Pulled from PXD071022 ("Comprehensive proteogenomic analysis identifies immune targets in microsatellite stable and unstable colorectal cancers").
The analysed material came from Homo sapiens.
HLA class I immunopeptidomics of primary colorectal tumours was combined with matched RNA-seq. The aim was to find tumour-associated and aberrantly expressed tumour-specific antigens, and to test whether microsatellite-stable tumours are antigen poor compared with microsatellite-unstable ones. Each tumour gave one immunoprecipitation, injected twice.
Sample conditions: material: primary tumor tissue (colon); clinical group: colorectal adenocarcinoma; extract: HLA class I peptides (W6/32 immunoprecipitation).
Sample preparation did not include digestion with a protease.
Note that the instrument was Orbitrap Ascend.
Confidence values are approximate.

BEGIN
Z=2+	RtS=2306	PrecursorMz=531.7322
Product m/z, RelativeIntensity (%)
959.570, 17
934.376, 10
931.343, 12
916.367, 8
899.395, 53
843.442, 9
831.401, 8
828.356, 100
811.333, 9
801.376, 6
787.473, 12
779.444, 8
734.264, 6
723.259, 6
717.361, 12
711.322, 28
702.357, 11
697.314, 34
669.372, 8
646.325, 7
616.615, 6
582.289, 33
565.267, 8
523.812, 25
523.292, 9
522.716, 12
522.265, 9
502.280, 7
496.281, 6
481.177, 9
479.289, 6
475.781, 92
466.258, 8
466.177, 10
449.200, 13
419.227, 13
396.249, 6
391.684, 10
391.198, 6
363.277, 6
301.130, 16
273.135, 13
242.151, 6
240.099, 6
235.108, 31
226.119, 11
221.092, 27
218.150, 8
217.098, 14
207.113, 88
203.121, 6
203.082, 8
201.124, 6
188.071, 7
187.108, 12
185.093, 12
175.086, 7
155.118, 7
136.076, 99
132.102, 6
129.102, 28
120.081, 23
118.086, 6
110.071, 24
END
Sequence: YAMDYSNKA
Probability correct: 99%
PTMs: none; Elemental formula: C46H67N11O16S; Calculated mass: 1061.4488 Da; Intensity explained: 45%; Cleavages seen: 6 of 8; From protein: Interferon-induced protein with tetratricopeptide repeats 3 (IFIT3, O14879); Residues: 313-321; Protein's organism: Homo sapiens; Measured neutral mass: 1061.450 Da
Annotation: immonium Y (136.076), y2-NH3 (201.124), a2 (207.113), b2-H2O (217.098), y2 (218.150), b2 (235.108), y4 (419.227), b4 (481.177), y5-NH3 (565.267), y5 (582.289), y6 (697.314), y7-NH3 (811.333), y7 (828.356), y8 (899.395)